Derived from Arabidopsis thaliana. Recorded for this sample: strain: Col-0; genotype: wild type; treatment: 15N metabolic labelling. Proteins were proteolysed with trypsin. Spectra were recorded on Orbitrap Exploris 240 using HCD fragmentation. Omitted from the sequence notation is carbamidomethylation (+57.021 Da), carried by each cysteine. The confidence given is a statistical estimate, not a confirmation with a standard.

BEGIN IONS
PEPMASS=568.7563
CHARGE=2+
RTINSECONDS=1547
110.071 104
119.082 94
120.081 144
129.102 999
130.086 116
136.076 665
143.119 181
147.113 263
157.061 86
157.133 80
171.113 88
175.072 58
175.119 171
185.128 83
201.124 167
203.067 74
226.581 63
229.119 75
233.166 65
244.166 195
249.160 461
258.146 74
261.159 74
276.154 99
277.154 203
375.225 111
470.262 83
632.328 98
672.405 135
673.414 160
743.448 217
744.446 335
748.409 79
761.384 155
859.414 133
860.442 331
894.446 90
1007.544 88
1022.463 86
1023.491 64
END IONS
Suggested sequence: SDQNWMVEK - 0.90
Mods: none
Elemental formula: C48H73N13O17S
Calculated monoisotopic mass: 1135.4968 Da
Bonds covered: 4 of 8
Source protein: Probable methyltransferase PMT8 (At1g04430, Q940J9)
Protein's organism: Arabidopsis thaliana
Order not shown by the fragments: S1-D2, Q3-M6
Fragment matches:
ion	m/z
y1 +K	147.113
y2 +E	276.154
y3 +V	375.225
b2 +SD	203.067
y1-H2O	129.102
y1-NH3	130.086
y2-H2O	258.146
a2	175.072